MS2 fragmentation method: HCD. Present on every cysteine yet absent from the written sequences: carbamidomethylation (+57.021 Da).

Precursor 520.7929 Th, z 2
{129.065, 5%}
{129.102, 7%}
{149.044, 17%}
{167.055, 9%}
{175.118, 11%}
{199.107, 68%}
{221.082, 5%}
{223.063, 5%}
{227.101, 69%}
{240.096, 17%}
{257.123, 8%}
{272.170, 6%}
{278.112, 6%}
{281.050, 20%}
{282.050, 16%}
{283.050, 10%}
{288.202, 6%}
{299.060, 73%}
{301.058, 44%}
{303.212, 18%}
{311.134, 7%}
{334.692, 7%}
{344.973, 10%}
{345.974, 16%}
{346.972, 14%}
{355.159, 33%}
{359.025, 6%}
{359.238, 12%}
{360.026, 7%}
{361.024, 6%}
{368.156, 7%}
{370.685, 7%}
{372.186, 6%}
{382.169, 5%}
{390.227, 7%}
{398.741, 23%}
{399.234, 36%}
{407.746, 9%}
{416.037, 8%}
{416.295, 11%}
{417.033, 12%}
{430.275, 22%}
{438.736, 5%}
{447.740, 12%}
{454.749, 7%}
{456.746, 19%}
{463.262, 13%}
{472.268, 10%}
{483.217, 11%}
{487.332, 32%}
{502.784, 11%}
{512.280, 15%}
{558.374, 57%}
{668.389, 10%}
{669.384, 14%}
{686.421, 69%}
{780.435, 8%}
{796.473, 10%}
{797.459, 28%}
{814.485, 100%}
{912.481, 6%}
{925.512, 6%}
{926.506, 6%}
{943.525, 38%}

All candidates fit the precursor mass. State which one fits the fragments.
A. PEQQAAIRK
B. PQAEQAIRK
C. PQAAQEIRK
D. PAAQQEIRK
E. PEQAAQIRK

A fits best. Per candidate, the matched b and y ions number 13 for A, 6 for B, 5 for C, 5 for D and 10 for E.

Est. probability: 99%
Peak assignments: {"y7": 814.485, "b2": 227.101, "y6": 686.421, "a2": 199.107, "y5": 558.374, "y8": 943.525, "y7-NH3^2+": 399.234, "b3": 355.159, "y4": 487.332, "y7-NH3": 797.459, "y2": 303.212, "p-NH3^2+": 512.280, "y8-H2O^2+": 463.262, "b8^2+": 447.740, "y3": 416.295, "b4": 483.217, "y8^2+": 472.268, "y7^2+": 407.746, "int QQ": 257.123, "y1-H2O": 129.102, "y8-NH3": 926.506, "y8-H2O": 925.512, "b8-H2O^2+": 438.736}